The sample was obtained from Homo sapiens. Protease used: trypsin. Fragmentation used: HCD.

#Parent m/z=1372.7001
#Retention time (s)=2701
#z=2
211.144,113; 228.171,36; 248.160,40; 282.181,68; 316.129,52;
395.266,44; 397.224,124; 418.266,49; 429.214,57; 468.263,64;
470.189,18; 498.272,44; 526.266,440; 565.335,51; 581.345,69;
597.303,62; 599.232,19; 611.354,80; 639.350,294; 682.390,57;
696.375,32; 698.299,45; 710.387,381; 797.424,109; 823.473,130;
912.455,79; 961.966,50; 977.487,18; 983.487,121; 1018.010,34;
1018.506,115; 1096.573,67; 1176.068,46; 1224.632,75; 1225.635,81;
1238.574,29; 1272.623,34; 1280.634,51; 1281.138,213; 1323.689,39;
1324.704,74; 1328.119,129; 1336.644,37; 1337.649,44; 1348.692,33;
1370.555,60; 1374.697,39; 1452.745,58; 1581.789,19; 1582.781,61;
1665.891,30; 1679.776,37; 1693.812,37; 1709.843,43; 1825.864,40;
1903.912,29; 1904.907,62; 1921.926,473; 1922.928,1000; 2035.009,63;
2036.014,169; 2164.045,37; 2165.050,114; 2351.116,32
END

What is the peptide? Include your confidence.
AIPLWELPDQEEVQLADTMFGLTK - 0.99

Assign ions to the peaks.
248.16: y2
282.18: b3
395.27: b4
397.22: int. PLW
418.27: y4
429.21: int. LWE
470.19: int. PDQE
526.27: int. PLWE
565.34: y5
581.35: b5
599.23: int. PDQEE
639.35: int. PLWEL
682.39: a6
696.38: y6
698.30: int. PDQEEV
710.39: b6
797.42: y7
823.47: b7
912.46: y8
983.49: y9
1018.01: y18^2
1096.57: y10
1224.63: y11
1225.64: y11 13C
1280.63: y22^2
1323.69: y12
1452.75: y13
1581.79: y14
1709.84: y15
1903.91: y17-H2O
1904.91: y17-NH3
1921.93: y17
1922.93: y17 13C
2035.01: y18
2164.05: y19

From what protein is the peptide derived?
Twinkle mtDNA helicase (TWNK, Q96RR1), residues 161 to 184.